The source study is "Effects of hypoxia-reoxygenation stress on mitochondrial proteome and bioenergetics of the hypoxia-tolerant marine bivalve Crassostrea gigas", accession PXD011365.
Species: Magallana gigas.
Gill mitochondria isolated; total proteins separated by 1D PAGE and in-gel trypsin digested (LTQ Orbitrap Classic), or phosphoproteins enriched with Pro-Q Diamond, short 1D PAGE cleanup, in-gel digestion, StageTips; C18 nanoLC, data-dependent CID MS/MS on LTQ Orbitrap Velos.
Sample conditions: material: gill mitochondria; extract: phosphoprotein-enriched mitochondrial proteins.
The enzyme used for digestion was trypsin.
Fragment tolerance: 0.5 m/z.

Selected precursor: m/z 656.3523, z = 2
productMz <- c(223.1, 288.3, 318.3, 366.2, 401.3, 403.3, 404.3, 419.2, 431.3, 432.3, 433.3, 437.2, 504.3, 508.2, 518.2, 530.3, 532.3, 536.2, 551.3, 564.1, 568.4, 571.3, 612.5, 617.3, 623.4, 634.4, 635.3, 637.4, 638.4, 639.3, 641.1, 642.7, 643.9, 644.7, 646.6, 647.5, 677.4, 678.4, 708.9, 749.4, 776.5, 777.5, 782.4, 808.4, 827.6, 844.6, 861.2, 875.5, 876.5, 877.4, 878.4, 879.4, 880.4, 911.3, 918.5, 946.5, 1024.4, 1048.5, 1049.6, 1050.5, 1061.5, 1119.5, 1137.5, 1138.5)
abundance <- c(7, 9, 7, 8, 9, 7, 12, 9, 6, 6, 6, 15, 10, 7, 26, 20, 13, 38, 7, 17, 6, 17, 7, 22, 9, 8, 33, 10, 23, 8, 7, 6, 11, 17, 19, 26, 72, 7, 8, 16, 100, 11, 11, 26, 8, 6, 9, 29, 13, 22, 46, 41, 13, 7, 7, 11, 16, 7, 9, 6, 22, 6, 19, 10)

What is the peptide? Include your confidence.
SYDAVVFEILR [99%]

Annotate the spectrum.
288.3 (y2), 401.3 (y3), 530.3 (y4), 677.4 (y5), 776.5 (y6), 875.5 (y7), 946.5 (y8), 1061.5 (y9), 366.2 (b3), 437.2 (b4), 536.2 (b5), 635.3 (b6), 782.4 (b7), 911.3 (b8), 1024.4 (b9), 1137.5 (b10), 419.2 (b4-H2O), 518.2 (b5-H2O), 617.3 (b6-H2O), 1119.5 (b10-H2O), 223.1 (a2), 508.2 (a5), 647.5 (precursor-H2O^2), 678.4 (y5 iso1), 777.5 (y6 iso1), 876.5 (y7 iso1), 1138.5 (b10 iso1)

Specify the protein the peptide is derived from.
Ras-specific guanine nucleotide-releasing factor RalGPS1 (CGI_10005051, K1PWZ8), residues 234 to 244; number of other genes with the same peptide: 5.

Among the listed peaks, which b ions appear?
b3, b4, b5, b6, b7, b8, b9 and b10.

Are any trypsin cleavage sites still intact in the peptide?
It has none.